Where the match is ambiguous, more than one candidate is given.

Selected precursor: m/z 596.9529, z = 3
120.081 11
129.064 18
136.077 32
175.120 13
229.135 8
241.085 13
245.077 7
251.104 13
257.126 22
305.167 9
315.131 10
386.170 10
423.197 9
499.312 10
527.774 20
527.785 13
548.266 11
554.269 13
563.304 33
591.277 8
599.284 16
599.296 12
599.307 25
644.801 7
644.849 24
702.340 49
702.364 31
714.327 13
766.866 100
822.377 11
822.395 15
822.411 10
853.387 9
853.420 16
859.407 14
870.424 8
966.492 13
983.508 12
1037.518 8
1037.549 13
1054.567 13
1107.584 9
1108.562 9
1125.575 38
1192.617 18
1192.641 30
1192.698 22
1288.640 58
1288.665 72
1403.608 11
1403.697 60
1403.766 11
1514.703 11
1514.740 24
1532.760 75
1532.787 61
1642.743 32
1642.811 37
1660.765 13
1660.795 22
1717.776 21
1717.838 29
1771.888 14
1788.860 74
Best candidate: AGQEDYAAIRDNYFR [99%]
Monoisotopic mass: 1787.8227 Da; Error: +7.9 ppm; Share of listed intensity explained: 62%; Measured neutral mass: 1787.837 Da; Order taken from the database: N12-F14
Identified fragments:
m/z 175.120: y1
m/z 599.296: y4
m/z 714.327: y5
m/z 870.424: y6
m/z 983.508: y7
m/z 1054.567: y8
m/z 527.774: y8 2+
m/z 1125.575: y9
m/z 563.304: y9 2+
m/z 1288.640: y10
m/z 644.849: y10 2+
m/z 1403.697: y11
m/z 702.340: y11 2+
m/z 1532.760: y12
m/z 766.866: y12 2+
m/z 1660.765: y13
m/z 1717.776: y14
m/z 859.407: y14 2+
m/z 129.064: b2
m/z 257.126: b3
m/z 386.170: b4
m/z 305.167: y2-NH3
m/z 853.387: y6-NH3
m/z 966.492: y7-NH3
m/z 1037.518: y8-NH3
m/z 1107.584: y9-H2O
m/z 1108.562: y9-NH3
m/z 554.269: y9-H2O 2+
m/z 1514.703: y12-H2O
m/z 1642.743: y13-H2O
m/z 822.377: y13-NH3 2+
m/z 229.135: a3
m/z 591.277: precursor-NH3 3+
m/z 1788.860: precursor
m/z 245.077: internal ED
m/z 315.131: internal GQE
m/z 120.081: imm. F
m/z 136.077: imm. Y

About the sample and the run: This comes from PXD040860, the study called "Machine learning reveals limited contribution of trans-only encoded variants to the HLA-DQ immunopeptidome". In terms of species, the sample is from Homo sapiens. Sample conditions: run type: fraction series; strain: IHW09063; material: HLA-homozygous B lymphoblastoid cells; medium: RPMI with 15% fetal bovine serum and sodium pyruvate; extract: HLA-DQ-bound peptides (SPVL3 antibody affinity eluate); fraction: RP-HPLC fraction 20. Digestion enzyme: none used. Instrument for these spectra: TripleTOF 5600.